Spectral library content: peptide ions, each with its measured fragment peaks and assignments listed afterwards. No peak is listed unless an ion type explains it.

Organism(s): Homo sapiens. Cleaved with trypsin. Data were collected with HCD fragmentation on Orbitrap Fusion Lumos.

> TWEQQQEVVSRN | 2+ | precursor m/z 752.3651
- 159.092 = 94 = imm W
- 240.098 = 208 = internal EQ-H2O
- 257.125 = 117 = internal QQ
- 258.110 = 103 = internal EQ
- 260.140 = 999 = a2
- 288.135 = 884 = b2
- 359.167 = 82 = y3-NH3
- 376.195 = 594 = y3
- 417.178 = 190 = b3
- 475.264 = 531 = y4
- 545.237 = 84 = b4
- 574.333 = 306 = y5
- 703.377 = 398 = y6
- 814.409 = 144 = y7-NH3
- 831.435 = 535 = y7
- 941.483 = 82 = y8-H2O
- 942.467 = 211 = y8-NH3
- 959.494 = 453 = y8
- 1070.527 = 225 = y9-NH3
- 1087.552 = 428 = y9
- 1198.586 = 94 = y10-H2O
- 1199.574 = 210 = y10-NH3
- 1216.595 = 761 = y10
Confidence: very high, 99%